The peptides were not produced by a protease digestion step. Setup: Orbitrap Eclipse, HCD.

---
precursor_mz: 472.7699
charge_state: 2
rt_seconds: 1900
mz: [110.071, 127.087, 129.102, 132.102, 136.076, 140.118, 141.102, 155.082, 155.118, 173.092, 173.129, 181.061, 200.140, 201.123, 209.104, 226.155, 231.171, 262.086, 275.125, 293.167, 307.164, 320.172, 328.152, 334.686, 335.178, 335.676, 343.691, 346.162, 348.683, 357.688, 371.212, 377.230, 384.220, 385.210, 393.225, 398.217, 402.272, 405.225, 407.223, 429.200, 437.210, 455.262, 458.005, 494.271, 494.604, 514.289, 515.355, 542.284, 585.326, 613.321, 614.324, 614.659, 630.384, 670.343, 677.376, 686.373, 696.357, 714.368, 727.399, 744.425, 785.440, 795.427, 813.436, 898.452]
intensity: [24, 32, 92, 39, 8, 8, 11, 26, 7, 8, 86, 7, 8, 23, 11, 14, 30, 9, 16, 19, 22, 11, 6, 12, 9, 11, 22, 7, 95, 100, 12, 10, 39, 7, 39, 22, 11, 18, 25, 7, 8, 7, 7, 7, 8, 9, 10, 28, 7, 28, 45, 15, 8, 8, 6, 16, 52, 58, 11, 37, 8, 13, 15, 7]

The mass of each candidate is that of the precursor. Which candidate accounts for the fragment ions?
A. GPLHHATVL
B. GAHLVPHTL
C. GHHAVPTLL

Answer: A

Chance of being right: 0.99
Interpreted peaks: 110.071 = Imm-H, 127.087 = a2, 132.102 = y1, 155.082 = b2, 173.092 = internal AT, 173.129 = internal TV-28, 201.123 = internal TV, 209.104 = internal HA, 231.171 = y2, 275.125 = internal HH, 307.164 = b6^2, 346.162 = internal HHA, 348.683 = b7-18^2, 357.688 = b7^2, 377.230 = a4, 398.217 = b8-18^2, 405.225 = b4, 407.223 = b8^2, 514.289 = a5, 542.284 = b5, 585.326 = a6, 613.321 = b6, 677.376 = y6, 686.373 = a7, 696.357 = b7-18, 714.368 = b7, 785.440 = a8, 795.427 = b8-18, 813.436 = b8